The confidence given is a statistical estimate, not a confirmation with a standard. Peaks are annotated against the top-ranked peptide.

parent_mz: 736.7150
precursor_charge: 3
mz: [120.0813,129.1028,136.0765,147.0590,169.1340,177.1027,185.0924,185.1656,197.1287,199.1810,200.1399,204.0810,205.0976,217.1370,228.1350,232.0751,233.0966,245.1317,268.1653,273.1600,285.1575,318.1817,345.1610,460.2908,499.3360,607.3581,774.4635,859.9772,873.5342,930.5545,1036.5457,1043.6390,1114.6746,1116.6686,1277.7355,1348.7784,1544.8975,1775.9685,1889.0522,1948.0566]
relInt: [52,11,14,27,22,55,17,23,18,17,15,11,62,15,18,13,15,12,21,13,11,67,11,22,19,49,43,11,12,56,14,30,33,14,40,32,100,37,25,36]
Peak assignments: 460.2908 y4, 607.3581 y5, 1036.5457 y9, 1948.0566 y17, 233.0966 a2, 120.0813 imm(F)
Assignment: EMAE[Methyl]TLRDVIDSNIFVVSR (prob. 10%) / E[Methyl]MAETLRDVIDSNIFVVSR (prob. 10%) / EMAETLR[Methyl]DVIDSNIFVVSR (prob. 10%) / EMAETLRD[Methyl]VIDSNIFVVSR (prob. 5%)
The peaks do not settle the modification site.

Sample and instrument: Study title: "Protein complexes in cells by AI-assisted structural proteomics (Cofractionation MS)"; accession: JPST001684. Sampled organism(s): Bacillus subtilis subsp. subtilis str. 168. The study maps protein–protein interactions in Bacillus subtilis by combining in-cell crosslinking MS, co-fractionation MS and AlphaFold-Multimer structure prediction. In this co-fractionation dataset, lysates of cells crosslinked in vivo with DSSO and of untreated cells (three replicates each) were separated by size exclusion chromatography and fractions analysed by label-free LC-MS/MS to compare co-elution profiles. Sample conditions: strain: 168. The proteins underwent trypsin digestion. Measurements were performed with Q Exactive as the instrument.